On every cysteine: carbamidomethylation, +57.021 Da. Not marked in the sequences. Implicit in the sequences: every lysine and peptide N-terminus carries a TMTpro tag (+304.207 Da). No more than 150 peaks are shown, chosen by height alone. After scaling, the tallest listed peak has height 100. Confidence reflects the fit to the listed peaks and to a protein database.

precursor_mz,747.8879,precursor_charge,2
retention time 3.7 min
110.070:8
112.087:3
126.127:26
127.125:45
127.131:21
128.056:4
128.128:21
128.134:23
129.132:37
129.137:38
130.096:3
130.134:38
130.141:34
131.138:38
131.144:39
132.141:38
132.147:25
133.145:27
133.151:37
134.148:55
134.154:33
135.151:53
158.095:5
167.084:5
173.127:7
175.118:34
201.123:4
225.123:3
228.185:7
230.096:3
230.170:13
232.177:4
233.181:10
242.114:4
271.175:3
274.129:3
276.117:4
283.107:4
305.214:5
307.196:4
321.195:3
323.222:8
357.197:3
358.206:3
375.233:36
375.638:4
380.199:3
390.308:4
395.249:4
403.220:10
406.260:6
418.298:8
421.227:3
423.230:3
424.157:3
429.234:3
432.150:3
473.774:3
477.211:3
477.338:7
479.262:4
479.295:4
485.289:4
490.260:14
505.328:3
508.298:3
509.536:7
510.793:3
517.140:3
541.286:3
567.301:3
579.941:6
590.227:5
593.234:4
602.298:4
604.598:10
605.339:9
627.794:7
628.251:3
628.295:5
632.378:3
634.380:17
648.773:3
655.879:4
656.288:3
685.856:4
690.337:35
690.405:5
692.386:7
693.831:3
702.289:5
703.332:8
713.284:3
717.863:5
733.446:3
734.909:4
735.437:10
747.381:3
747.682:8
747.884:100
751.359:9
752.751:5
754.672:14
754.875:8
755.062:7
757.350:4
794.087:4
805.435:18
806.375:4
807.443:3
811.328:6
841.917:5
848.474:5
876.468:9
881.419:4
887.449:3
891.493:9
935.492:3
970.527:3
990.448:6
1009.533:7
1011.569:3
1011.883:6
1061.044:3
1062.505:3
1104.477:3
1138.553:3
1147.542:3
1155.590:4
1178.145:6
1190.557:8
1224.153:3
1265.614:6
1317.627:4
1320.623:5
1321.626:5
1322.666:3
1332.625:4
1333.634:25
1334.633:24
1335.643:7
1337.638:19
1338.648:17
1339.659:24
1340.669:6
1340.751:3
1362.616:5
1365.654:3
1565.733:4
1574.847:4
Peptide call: LSANDAEDSLR
How sure: very strong
Elemental formula: C55[13C]7H104N16[15N]2O24 | Calculated mass: 1493.7646 Da | Share of listed intensity explained: 59%
Fragment matches:
ion	m/z
immonium R-17	112.087
reporter	126.127
reporter	127.125
reporter	127.131
reporter	128.128
reporter	128.134
reporter	129.132
reporter	129.137
reporter	130.134
reporter	130.141
reporter	131.138
reporter	131.144
reporter	132.141
reporter	132.147
reporter	133.145
reporter	133.151
reporter	134.148
reporter	134.154
reporter	135.151
y1-17	158.095
y1	175.118
y2-17	271.175
whole tag	305.214
y3-17	358.206
y3	375.233
b1	418.298
a2	477.338
y4	490.260
b2	505.328
y6	690.337
b4	690.405
prec^2	747.884
b5	805.435
a6	848.474
b6	876.468
y9	990.448

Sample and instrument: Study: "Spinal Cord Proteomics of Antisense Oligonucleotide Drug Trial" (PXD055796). Origin (species): Homo sapiens. Recorded for this sample: run type: fraction series; material: spinal cord tissue; extract: high-pH reversed-phase peptide fraction; fraction: 43. Digested with trypsin. Instrument: Orbitrap Astral; fragmentation: HCD.